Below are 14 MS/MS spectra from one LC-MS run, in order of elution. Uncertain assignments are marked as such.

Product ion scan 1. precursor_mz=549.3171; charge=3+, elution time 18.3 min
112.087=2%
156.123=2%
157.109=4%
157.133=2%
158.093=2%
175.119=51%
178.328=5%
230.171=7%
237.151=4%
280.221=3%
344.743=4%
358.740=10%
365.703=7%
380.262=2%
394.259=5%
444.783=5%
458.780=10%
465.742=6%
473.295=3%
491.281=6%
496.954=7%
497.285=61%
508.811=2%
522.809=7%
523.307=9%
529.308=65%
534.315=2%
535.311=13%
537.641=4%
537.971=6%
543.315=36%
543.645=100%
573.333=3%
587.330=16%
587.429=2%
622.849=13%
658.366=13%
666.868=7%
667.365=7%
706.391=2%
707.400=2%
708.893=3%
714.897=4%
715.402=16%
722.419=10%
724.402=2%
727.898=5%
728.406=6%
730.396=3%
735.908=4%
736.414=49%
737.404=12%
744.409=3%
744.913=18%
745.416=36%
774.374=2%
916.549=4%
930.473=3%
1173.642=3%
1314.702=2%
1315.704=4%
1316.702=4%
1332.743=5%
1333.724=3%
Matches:
#1 (+229.16)-K(+229.16)EAEQEAARR - high, 99%
Chemical formula: C63[13C]8H122N20[15N]2O22
Calculated mass: 1644.9313 Da
Precursor error: -1.1 ppm
Observed mass: 1644.929 Da
What each peak is:
112.09 → immonium R-NH3
157.11 → y1-H2O
158.09 → y1-NH3
175.12 → y1
230.17 → cleaved tag
237.15 → y4^2
358.74 → b2^2
365.70 → y6^2
394.26 → b3^2
458.78 → b4^2
465.74 → y8^2
473.30 → y4
522.81 → b5^2
523.31 → b5^2+i
543.32 → p-H2O^3
543.65 → p-NH3^3
587.33 → b6^2
587.43 → b1
622.85 → b7^2
658.37 → b8^2
727.90 → b9-NH3^2
728.41 → b9-NH3^2+i
730.40 → y6
736.41 → b9^2
916.55 → b4
930.47 → y8
1173.64 → b6

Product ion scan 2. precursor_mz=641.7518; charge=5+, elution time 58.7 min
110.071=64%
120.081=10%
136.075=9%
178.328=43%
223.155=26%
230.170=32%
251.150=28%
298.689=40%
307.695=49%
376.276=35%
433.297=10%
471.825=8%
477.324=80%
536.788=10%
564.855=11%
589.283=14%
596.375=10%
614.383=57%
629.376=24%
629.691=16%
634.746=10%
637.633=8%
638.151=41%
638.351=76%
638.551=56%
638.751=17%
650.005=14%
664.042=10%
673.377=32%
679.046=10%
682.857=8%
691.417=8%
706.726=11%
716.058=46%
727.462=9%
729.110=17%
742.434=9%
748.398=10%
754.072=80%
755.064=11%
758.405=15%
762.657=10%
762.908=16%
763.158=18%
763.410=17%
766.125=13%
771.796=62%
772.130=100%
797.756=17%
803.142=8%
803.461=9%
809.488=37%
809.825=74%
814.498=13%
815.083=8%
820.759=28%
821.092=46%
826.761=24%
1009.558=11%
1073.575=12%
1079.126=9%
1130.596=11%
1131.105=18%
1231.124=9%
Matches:
#1 (+229.16)-K(+229.16)LLEGEESRLESGMQNMSIHTK(+229.16) - high, 99%
Chemical formula: C128[13C]12H237N34[15N]3O43S2
Calculated mass: 3203.7251 Da
Precursor error: -0.8 ppm
Observed mass: 3203.723 Da
What each peak is:
110.07 → immonium H
223.16 → internal-IH-CO
230.17 → cleaved tag
251.15 → internal-IH
298.69 → y3-H2O^2
307.70 → y3^2
376.28 → y1
471.83 → b4^2
477.32 → y2
564.86 → b6^2
596.38 → y3-H2O
614.38 → y3
629.38 → b7^2
629.69 → b13^3
638.15 → p-H2O^5
638.35 → p-NH3^5
638.55 → p-NH3^5+i
638.75 → p-NH3^5+2i
650.01 → y15^3
673.38 → b14^3
716.06 → b15^3
727.46 → y4
742.43 → b9-NH3^2
754.07 → b16^3
797.76 → b17^3
814.50 → y5
826.76 → b18^3
1009.56 → b14^2
1073.58 → b15^2
1130.60 → b16^2
1131.11 → b16^2+i
1231.12 → b18-NH3^2

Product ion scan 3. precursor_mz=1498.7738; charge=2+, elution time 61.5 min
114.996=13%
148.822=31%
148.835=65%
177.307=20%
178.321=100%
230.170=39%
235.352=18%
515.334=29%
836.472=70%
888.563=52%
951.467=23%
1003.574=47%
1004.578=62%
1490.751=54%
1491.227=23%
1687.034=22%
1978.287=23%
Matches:
#1 (+229.16)-K(+229.16)SVDDYQEC(+57.02)YLAMVPSHAVVAR - low, 60%
Observed mass: 2995.533 Da
What each peak is:
230.17 → cleaved tag
515.33 → y5
836.47 → y8
888.56 → b4
1003.57 → b5

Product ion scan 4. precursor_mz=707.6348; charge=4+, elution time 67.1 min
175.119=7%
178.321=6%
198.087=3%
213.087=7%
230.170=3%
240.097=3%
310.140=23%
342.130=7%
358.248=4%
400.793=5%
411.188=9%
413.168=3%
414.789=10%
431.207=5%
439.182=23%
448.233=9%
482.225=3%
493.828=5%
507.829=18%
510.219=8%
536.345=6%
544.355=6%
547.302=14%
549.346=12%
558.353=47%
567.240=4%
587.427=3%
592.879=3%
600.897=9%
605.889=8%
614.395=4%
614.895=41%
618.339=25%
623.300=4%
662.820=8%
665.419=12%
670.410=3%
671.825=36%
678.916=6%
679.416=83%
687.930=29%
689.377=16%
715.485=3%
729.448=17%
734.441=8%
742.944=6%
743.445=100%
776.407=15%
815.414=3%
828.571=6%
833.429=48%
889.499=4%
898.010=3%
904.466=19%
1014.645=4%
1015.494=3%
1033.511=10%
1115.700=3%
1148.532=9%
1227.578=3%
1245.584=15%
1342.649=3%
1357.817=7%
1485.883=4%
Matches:
#1 (+229.16)-K(+229.16)QIWTLEQPPDEAGSAAVC(+57.02)LR - high, 99%
Chemical formula: C119[13C]8H205N31[15N]2O37S
Calculated mass: 2826.5104 Da
Precursor error: -0.1 ppm
Observed mass: 2826.510 Da
What each peak is:
175.12 → y1
213.09 → internal-PD
230.17 → cleaved tag
310.14 → internal-PPD
342.13 → internal-PDE
358.25 → b2^2
413.17 → internal-PDEA
414.79 → b3^2
431.21 → y3-NH3
439.18 → internal-PPDE
448.23 → y3
507.83 → b4^2
510.22 → internal-PPDEA
547.30 → y4
549.35 → b5-H2O^2
558.35 → b5^2
567.24 → internal-PPDEAG
587.43 → b1
605.89 → b6-H2O^2
614.90 → b6^2
618.34 → y5
623.30 → y12^2
662.82 → y13-H2O^2
670.41 → b7-H2O^2
671.83 → y13^2
679.42 → b7^2
689.38 → y6
715.49 → b2
734.44 → b8-H2O^2
743.45 → b8^2
776.41 → y7
815.41 → y8-H2O
828.57 → b3
833.43 → y8
889.50 → b11-NH3^2
898.01 → b11^2
904.47 → y9
1014.65 → b4
1015.49 → y10-H2O
1033.51 → y10
1115.70 → b5
1148.53 → y11
1227.58 → y12-H2O
1245.58 → y12
1342.65 → y13
1357.82 → b7
1485.88 → b8

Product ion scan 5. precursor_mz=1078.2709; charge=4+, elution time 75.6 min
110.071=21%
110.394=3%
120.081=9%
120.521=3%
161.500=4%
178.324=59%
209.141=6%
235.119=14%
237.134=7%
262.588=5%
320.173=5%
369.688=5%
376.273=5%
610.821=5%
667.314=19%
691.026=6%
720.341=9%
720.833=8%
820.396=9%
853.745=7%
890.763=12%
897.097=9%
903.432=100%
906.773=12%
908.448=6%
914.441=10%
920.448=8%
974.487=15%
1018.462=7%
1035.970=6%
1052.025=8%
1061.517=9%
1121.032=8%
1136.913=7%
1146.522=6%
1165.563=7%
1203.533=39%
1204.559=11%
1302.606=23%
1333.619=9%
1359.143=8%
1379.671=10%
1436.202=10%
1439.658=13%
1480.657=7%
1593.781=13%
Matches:
#1 (+42.01)-MQEK(+229.16)DASSQGFLPHFQHFATQAIHVGQDPEQWTSR - fairly high, 90%
Chemical formula: C188[13C]4H282N53[15N]O58S
Calculated mass: 4309.0602 Da
Precursor error: -1.3 ppm
Observed mass: 4309.054 Da
What each peak is:
110.07 → immonium H
120.08 → immonium F
209.14 → internal-HV-CO
235.12 → internal-PH
237.13 → internal-HV
667.31 → b10^2
720.34 → y12^2
853.75 → b20^3
903.43 → b5
914.44 → b14^2
974.49 → b6
1018.46 → y8
1052.03 → b16^2
1061.52 → b7
1146.52 → y9
1203.53 → y10
1302.61 → y11
1333.62 → b10
1359.14 → y23^2
1379.67 → b22^2
1436.20 → b23^2
1439.66 → y12
1593.78 → b12

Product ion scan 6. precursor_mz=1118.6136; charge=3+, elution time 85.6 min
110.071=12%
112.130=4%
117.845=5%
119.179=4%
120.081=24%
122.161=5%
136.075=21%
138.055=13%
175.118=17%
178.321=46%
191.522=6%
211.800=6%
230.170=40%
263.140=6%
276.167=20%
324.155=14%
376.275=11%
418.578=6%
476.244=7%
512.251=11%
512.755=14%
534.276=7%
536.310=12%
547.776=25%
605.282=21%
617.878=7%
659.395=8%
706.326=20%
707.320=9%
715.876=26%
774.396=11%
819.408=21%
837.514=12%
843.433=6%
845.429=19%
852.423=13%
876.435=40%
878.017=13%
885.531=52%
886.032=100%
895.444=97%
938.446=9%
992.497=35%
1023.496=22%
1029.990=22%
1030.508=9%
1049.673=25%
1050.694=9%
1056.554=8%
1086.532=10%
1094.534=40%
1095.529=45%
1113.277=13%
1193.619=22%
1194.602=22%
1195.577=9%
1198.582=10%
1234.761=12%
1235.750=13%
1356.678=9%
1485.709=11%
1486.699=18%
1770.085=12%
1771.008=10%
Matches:
#1 (+229.16)-DMETIGFAVYEVPPELVGQPAVHLK(+229.16)R - high, 99%
Chemical formula: C148[13C]8H247N35[15N]2O42S
Calculated mass: 3352.8259 Da
Precursor error: -2.1 ppm
Observed mass: 3352.819 Da
What each peak is:
110.07 → immonium H
120.08 → immonium F
136.08 → immonium Y
175.12 → y1
230.17 → cleaved tag
324.16 → internal-PPE
476.24 → b2
536.31 → internal-PPELV
605.28 → b3
617.88 → y9^2
706.33 → b4
819.41 → b5
876.44 → b6
885.53 → y14^2
886.03 → y14^2+i
1023.50 → b7
1049.67 → y7
1094.53 → b8
1095.53 → b8+i
1193.62 → b9
1234.76 → y9
1356.68 → b10
1485.71 → b11
1770.09 → y14

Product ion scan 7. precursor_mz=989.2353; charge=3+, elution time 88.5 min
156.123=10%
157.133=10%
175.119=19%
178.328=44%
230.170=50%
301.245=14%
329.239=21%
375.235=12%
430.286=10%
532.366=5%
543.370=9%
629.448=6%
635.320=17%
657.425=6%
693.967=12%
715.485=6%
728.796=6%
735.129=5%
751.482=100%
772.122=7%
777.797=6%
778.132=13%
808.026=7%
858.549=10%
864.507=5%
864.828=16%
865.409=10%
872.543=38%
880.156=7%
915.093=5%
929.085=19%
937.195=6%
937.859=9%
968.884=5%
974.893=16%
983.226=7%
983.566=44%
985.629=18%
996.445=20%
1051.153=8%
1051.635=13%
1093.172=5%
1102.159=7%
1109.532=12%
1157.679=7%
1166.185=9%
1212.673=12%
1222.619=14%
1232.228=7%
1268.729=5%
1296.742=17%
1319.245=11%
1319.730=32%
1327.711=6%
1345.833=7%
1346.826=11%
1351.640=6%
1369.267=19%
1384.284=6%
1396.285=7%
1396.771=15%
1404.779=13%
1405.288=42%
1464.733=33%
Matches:
#1 (+229.16)-VTIK(+229.16)K(+229.16)EDLELIMTEMEISR - high, 99%
Chemical formula: C122[13C]12H232N27[15N]3O39S2
Calculated mass: 2964.6848 Da
Precursor error: -0.2 ppm
Observed mass: 2964.684 Da
What each peak is:
175.12 → y1
230.17 → cleaved tag
301.25 → a1
329.24 → b1
375.24 → y3
430.29 → b2
543.37 → b3
629.45 → b5^2
635.32 → y5
693.97 → b6^2
751.48 → b7^2
808.03 → b8^2
865.41 → y7
872.54 → b9^2
929.09 → b10^2
983.23 → p-H2O^3
983.57 → p-NH3^3
985.63 → b11^2
996.45 → y8
1051.15 → b12^2
1093.17 → b13-NH3^2
1109.53 → y9
1157.68 → b14-NH3^2
1166.19 → b14^2
1222.62 → y10
1319.25 → y18^2
1396.29 → b18^2
1464.73 → y12

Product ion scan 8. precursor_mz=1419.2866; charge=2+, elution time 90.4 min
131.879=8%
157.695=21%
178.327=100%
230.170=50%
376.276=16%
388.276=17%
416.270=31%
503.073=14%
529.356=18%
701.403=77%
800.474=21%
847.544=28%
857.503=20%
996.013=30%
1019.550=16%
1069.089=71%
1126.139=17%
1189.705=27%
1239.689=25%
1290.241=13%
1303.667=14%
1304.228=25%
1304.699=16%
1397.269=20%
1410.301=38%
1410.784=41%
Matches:
#1 (+229.16)-SVLGDVGITEVFSDRADLSGITK(+229.16) - fairly high, 90%
Chemical formula: C119[13C]8H211N29[15N]2O41
Calculated mass: 2836.5588 Da
Precursor error: -0.0 ppm
Observed mass: 2836.559 Da
What each peak is:
230.17 → cleaved tag
376.28 → y1
388.28 → a2
416.27 → b2
529.36 → b3
701.40 → b5
800.47 → b6
847.54 → y6
857.50 → b7
996.01 → b17^2
1019.55 → y17^2
1069.09 → y18^2
1189.71 → y9
1410.30 → p-H2O^2
1410.78 → p-NH3^2

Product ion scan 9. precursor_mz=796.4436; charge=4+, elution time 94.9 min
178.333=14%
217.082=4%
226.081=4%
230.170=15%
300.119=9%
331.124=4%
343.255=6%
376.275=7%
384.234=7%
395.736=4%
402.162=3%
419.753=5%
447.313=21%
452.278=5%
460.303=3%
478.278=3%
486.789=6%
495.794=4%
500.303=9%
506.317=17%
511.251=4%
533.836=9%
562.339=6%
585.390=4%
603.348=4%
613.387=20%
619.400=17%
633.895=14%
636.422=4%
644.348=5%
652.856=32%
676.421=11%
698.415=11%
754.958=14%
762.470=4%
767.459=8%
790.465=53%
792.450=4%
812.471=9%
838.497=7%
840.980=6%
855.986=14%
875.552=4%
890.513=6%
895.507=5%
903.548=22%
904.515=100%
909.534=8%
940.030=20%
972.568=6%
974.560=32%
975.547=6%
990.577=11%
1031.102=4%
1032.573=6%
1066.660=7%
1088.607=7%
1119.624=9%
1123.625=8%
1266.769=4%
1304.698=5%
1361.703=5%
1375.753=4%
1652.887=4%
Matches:
#1 (+229.16)-LYIGNLSENAAPSDLESIFK(+229.16)DAK(+229.16) - high, 99%
Chemical formula: C135[13C]12H235N30[15N]3O44
Calculated mass: 3181.7479 Da
Precursor error: -0.8 ppm
Observed mass: 3181.745 Da
What each peak is:
217.08 → internal-SE
230.17 → cleaved tag
300.12 → internal-PSD
331.12 → internal-SEN
343.26 → b1
376.28 → y1
402.16 → internal-SENA
447.31 → y2
460.30 → y4^2
506.32 → b2
533.84 → y5^2
562.34 → y3
603.35 → y12^3
619.40 → b3
633.90 → y7^2
676.42 → b4
698.42 → y8^2
754.96 → y9^2
762.47 → a5
790.47 → b5
812.47 → y10^2
855.99 → y11^2
875.55 → a6
895.51 → y12-H2O^2
903.55 → b6
904.52 → y12^2
940.03 → y13^2
972.57 → b7-H2O
975.55 → y14^2
990.58 → b7
1032.57 → y15^2
1066.66 → y5
1119.62 → b8
1304.70 → b10
1375.75 → b11

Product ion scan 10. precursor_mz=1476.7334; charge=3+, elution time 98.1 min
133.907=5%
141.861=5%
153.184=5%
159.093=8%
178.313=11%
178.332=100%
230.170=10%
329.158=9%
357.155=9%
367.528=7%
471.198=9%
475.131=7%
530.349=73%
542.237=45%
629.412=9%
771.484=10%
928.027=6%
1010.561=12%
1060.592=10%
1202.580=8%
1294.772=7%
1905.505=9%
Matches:
#1 (+42.01)-AGWNAYIDNLM(+15.99)ADGTC(+57.02)QDAAIVGYK(+229.16)DSPSVWAAVPGK(+229.16) - low, 60%
Observed mass: 4427.178 Da
What each peak is:
159.09 → immonium W
230.17 → cleaved tag
329.16 → a3
357.16 → b3
471.20 → b4
530.35 → y3
542.24 → b5
629.41 → y4
771.48 → y6
1010.56 → y15^2

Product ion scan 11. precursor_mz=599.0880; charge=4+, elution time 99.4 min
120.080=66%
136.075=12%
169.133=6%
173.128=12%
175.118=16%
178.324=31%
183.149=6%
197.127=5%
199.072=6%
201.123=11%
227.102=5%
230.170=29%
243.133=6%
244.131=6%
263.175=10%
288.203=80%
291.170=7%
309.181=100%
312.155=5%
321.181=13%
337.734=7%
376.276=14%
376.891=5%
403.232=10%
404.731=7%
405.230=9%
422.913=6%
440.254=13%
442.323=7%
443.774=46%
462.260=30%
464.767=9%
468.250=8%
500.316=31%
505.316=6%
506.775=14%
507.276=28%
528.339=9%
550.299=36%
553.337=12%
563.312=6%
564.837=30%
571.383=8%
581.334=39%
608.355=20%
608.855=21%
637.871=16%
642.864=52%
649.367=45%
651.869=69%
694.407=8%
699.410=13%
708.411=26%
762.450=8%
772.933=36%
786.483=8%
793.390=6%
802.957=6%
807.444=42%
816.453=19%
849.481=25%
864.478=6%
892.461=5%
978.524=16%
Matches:
#1 (+229.16)-SK(+229.16)PDLESSLESLVFDLR - high, 99%
Chemical formula: C101[13C]8H179N23[15N]2O34
Calculated mass: 2392.3255 Da
Precursor error: -1.1 ppm
Observed mass: 2392.323 Da
What each peak is:
120.08 → immonium F
173.13 → internal-SL-CO
175.12 → y1
201.12 → internal-SL
230.17 → cleaved tag
243.13 → internal-LE
288.20 → y2
337.73 → b2^2
403.23 → y3
443.77 → b4^2
500.32 → b5^2
550.30 → y4
564.84 → b6^2
608.36 → b7^2
608.86 → b7^2+i
642.86 → b8-H2O^2
649.37 → y5
651.87 → b8^2
699.41 → b9-H2O^2
708.41 → b9^2
762.45 → y6
772.93 → b10^2
807.44 → b11-H2O^2
816.45 → b11^2
849.48 → y7
864.48 → b12-NH3^2
978.52 → y8

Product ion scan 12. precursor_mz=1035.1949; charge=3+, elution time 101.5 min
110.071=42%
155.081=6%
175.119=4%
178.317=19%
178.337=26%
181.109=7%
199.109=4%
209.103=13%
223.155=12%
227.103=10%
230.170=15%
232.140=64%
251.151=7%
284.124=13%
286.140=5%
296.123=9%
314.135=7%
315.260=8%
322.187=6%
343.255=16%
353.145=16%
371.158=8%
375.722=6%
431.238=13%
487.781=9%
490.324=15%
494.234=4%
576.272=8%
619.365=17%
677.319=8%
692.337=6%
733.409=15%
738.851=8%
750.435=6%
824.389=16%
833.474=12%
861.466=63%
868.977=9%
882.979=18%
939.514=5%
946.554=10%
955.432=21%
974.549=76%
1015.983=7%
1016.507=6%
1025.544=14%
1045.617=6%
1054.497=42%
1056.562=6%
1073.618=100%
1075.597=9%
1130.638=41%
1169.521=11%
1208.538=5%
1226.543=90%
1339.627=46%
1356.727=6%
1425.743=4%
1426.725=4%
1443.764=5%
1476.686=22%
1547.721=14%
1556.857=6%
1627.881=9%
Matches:
#1 (+229.16)-LFENQLVGPESIAHIGDVMFTGTADGR - high, 99%
Chemical formula: C134[13C]4H216N35[15N]O43S
Calculated mass: 3102.5647 Da
Precursor error: -0.6 ppm
Observed mass: 3102.563 Da
What each peak is:
110.07 → immonium H
155.08 → internal-GP
175.12 → y1
181.11 → internal-AH-CO
199.11 → internal-PE-CO
209.10 → internal-AH
223.16 → internal-HI-CO
227.10 → internal-PE
230.17 → cleaved tag
232.14 → y2
251.15 → internal-HI
284.12 → internal-GPE
286.14 → internal-IGD
296.12 → internal-PES-H2O
314.14 → internal-PES
315.26 → a1
322.19 → internal-IAH
343.26 → b1
371.16 → internal-GPES
490.32 → b2
576.27 → y6
619.37 → b3
677.32 → y7
733.41 → b4
738.85 → y14^2
824.39 → y8
833.47 → a5
861.47 → b5
882.98 → b14^2
939.51 → b15^2
946.55 → a6
955.43 → y9
974.55 → b6
1015.98 → y20^2
1025.54 → b17^2
1045.62 → a7
1054.50 → y10
1073.62 → b7
1130.64 → b8
1169.52 → y11
1208.54 → y12-H2O
1226.54 → y12
1339.63 → y13
1356.73 → b10
1425.74 → b11-H2O
1426.73 → b11-NH3
1443.76 → b11
1476.69 → y14
1547.72 → y15
1556.86 → b12
1627.88 → b13

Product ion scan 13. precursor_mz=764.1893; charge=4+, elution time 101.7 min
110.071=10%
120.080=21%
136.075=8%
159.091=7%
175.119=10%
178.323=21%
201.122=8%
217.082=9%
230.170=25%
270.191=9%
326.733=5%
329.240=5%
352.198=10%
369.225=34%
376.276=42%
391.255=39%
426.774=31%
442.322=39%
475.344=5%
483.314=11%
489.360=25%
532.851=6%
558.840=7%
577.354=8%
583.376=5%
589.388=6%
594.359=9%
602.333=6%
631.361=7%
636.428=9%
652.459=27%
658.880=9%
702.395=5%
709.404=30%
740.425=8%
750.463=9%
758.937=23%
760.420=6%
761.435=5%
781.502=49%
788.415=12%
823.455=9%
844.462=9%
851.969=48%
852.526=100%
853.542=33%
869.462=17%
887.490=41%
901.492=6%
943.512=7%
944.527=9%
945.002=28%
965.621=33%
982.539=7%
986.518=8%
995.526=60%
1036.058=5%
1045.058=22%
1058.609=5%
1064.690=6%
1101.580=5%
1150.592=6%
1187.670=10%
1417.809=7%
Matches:
#1 (+229.16)-VLPLEALVTDAGEVTEAGK(+229.16)AYVPPR - high, 99%
Chemical formula: C133[13C]8H231N31[15N]2O41
Calculated mass: 3052.7214 Da
Precursor error: +2.2 ppm
Observed mass: 3052.728 Da
What each peak is:
136.08 → immonium Y
175.12 → y1
201.12 → internal-VT
217.08 → internal-TD
230.17 → cleaved tag
329.24 → b1
352.20 → y3-NH3
369.23 → y3
442.32 → b2
558.84 → y8^2
594.36 → y9^2
631.36 → y5
652.46 → b4
658.88 → y10^2
702.40 → y6
709.40 → y11^2
758.94 → y12^2
781.50 → b5
823.46 → y13^2
851.97 → y14^2
887.49 → y15^2
945.00 → y16^2
965.62 → b7
986.52 → y17-H2O^2
995.53 → y17^2
1036.06 → y18-H2O^2
1045.06 → y18^2
1064.69 → b8
1417.81 → y11

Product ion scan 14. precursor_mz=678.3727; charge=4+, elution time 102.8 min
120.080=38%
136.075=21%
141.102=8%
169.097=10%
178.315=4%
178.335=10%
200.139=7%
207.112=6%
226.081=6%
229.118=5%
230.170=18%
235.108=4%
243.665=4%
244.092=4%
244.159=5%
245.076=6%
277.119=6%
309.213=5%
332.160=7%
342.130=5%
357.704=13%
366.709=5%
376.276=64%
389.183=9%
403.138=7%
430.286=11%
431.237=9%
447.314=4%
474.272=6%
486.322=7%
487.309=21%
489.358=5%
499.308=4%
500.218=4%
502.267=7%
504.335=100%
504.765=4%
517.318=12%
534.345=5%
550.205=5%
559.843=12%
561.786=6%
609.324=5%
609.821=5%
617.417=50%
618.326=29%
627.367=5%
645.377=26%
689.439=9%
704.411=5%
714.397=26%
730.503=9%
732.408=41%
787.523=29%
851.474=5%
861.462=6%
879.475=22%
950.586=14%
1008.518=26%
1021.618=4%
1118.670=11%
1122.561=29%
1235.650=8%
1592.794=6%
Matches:
#1 (+229.16)-SLSQSFENLLDEPAYGLIQK(+229.16) - high, 99%
Chemical formula: C117[13C]8H198N26[15N]2O38
Calculated mass: 2709.4631 Da
Precursor error: -0.5 ppm
Observed mass: 2709.462 Da
What each peak is:
120.08 → immonium F
136.08 → immonium Y
141.10 → internal-PA-CO
169.10 → internal-PA
207.11 → internal-SF-CO
226.08 → internal-EN-H2O
229.12 → internal-LD
230.17 → cleaved tag
235.11 → internal-SF
244.09 → internal-EN
244.16 → y2-NH3^2
245.08 → internal-DE
277.12 → internal-FE
309.21 → y3^2
332.16 → internal-PAY
342.13 → internal-DEP
376.28 → y1
389.18 → internal-PAYG
430.29 → b2
486.32 → y2-H2O
487.31 → y2-NH3
499.31 → b3-H2O
502.27 → internal-PAYGL
504.34 → y2
517.32 → b3
559.84 → y8^2
617.42 → y3
627.37 → b4-H2O
645.38 → b4
704.41 → a5
714.40 → b5-H2O
730.50 → y4
732.41 → b5
787.52 → y5
861.46 → b6-H2O
879.48 → b6
950.59 → y6
1008.52 → b7
1021.62 → y7
1118.67 → y8
1122.56 → b8
1235.65 → b9
1592.79 → b12

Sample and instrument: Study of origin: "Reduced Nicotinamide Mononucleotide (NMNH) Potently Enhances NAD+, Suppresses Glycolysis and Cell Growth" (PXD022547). This one is from Homo sapiens. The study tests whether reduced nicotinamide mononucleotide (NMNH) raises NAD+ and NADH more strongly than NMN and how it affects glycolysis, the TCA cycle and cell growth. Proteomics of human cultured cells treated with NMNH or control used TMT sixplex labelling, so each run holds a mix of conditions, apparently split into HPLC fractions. Experimental condition: material: cultured cells. Proteins were proteolysed with trypsin. Instrument = Orbitrap Fusion Lumos; fragmentation = HCD.